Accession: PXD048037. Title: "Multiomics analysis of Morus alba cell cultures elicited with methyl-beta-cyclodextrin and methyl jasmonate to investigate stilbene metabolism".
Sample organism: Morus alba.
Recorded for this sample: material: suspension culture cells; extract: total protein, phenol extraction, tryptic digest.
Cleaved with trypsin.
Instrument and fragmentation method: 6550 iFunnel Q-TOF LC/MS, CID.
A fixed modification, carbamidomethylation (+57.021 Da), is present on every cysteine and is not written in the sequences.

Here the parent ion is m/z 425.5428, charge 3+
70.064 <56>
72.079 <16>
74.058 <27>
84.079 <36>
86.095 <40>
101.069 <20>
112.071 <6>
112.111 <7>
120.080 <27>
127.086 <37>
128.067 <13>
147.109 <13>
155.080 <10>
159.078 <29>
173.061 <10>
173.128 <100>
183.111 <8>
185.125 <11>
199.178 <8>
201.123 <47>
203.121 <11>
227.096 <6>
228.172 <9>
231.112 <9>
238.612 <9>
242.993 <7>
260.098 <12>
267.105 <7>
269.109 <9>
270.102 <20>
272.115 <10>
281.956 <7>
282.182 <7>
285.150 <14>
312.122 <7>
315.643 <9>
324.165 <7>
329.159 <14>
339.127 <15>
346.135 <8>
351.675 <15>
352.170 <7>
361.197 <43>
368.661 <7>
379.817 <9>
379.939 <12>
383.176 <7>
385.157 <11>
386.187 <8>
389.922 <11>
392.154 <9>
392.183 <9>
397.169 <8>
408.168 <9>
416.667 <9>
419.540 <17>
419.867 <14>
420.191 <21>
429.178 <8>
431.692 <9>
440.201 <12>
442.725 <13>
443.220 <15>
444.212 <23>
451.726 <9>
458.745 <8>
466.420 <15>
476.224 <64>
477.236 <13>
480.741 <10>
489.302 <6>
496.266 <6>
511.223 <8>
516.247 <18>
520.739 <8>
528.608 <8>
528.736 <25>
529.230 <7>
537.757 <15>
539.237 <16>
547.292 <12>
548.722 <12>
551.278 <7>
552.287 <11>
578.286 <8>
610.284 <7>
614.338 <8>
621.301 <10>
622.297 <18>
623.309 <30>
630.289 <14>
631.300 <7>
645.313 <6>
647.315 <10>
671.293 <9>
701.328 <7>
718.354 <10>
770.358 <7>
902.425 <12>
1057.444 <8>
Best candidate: TVDGPSAK[Carbamyl]DWR, 90%
Formula: C54H83N17O19; Calculated monoisotopic mass: 1273.6051 Da; Mass error: +1.1 ppm; Share of listed intensity explained: 36%; Observed mass: 1273.607 Da; Order not fixed by the main ion series: T1-V2, D3-G4, P5-S6, W10-R11
Marked peaks: y2 at 361.20, y3 at 476.22, y3^2+ at 238.61, y4 at 647.32, y4^2+ at 324.17, y5 at 718.35, y7^2+ at 451.73, y9^2+ at 537.76, b2 at 201.12, y4-NH3 at 630.29, y5-NH3 at 701.33, y7-H2O^2+ at 442.73, y9-H2O^2+ at 528.74, y9-NH3^2+ at 529.23, y10-H2O^2+ at 578.29, b2-H2O at 183.11, b6-H2O at 539.24, b7-H2O at 610.28, a2 at 173.13, parent-H2O^3+ at 419.54, parent-NH3^3+ at 419.87, immonium P at 70.06, immonium V at 72.08